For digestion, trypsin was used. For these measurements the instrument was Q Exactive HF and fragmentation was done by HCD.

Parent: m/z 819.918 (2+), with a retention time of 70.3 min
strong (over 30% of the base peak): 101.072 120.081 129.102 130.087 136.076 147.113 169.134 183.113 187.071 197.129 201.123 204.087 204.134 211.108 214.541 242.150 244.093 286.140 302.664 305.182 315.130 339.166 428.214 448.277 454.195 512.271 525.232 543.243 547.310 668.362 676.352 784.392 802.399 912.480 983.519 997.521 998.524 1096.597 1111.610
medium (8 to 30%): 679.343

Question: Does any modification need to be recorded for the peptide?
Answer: No, nothing to report.

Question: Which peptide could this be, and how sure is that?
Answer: EVQDAIAHVEELTGK, 0.90

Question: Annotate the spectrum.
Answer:
m/z 983.52: y9+
m/z 129.10: y1-H2O+
m/z 204.13: y2+
m/z 147.11: y1+
m/z 305.18: y3+
m/z 201.12: a2+
m/z 912.48: y8+
m/z 428.21: internal QDAI
m/z 101.07: imm Q
m/z 339.17: b3-H2O+
m/z 454.20: b4-H2O+
m/z 1096.60: y10+
m/z 525.23: b5-H2O+
m/z 543.24: b5+
m/z 315.13: internal QDA
m/z 130.09: y1-NH3+
m/z 676.35: y6+
m/z 547.31: y5+
m/z 211.11: b2-H2O+

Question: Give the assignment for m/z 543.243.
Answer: m/z 543.243, ion b5+, the first 5 residues (EVQDA), charge 1+.

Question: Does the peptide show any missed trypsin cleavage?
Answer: Missed sites: 0.

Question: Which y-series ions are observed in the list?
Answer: y1, y2, y3, y5, y6, y8, y9 and y10.

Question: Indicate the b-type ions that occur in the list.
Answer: b5.